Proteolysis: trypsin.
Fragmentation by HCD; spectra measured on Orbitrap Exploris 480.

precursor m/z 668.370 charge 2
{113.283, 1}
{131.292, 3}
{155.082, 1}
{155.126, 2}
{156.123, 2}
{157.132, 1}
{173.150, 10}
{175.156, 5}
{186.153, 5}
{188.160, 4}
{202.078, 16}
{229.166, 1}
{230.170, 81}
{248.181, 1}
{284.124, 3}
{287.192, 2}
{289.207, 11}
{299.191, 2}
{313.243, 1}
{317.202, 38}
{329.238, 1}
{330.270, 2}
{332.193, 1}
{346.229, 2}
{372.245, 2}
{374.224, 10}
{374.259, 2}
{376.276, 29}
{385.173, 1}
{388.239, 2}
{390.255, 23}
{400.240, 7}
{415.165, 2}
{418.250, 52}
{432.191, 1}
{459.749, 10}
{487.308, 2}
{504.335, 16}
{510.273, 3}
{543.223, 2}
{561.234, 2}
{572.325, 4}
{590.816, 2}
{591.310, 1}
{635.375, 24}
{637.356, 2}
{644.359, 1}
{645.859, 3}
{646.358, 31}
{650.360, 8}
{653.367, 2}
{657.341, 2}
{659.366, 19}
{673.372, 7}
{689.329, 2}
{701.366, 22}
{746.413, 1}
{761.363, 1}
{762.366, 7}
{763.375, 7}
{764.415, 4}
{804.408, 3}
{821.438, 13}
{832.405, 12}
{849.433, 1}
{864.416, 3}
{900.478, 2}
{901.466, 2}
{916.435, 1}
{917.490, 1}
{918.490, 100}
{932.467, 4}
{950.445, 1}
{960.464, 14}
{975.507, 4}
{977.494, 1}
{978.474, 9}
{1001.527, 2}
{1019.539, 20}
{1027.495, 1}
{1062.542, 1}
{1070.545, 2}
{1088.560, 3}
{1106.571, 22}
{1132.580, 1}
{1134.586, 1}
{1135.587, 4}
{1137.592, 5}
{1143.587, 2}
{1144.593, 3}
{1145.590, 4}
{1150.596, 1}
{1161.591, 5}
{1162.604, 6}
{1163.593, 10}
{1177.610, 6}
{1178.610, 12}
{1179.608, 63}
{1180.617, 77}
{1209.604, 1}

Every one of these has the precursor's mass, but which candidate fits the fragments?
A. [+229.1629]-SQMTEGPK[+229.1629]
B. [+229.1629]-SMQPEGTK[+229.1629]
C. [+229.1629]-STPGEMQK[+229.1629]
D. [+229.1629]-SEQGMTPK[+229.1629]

C ([+229.1629]-STPGEMQK[+229.1629]). Matched b and y ions by option: 5 for A, 6 for B, 15 for C and 6 for D.

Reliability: high
Peak annotations: 155.082 is int PG; 230.170 is tag ion; 284.124 is int PGE; 289.207 is a1; 317.202 is b1; 376.276 is y1; 385.173 is int TPGE; 390.255 is a2; 400.240 is b2-H2O; 415.165 is int PGEM; 418.250 is b2; 459.749 is y6++; 487.308 is a3; 504.335 is y2; 510.273 is y7++; 543.223 is int PGEMQ; 572.325 is b4; 635.375 is y3; 659.366 is precursor-H2O++; 673.372 is a5; 701.366 is b5; 746.413 is y4-H2O; 764.415 is y4; 804.408 is y5-NH3; 821.438 is y5; 832.405 is b6; 900.478 is y6-H2O; 901.466 is y6-NH3; 918.490 is y6; 932.467 is a7; 960.464 is b7; 1001.527 is y7-H2O; 1019.539 is y7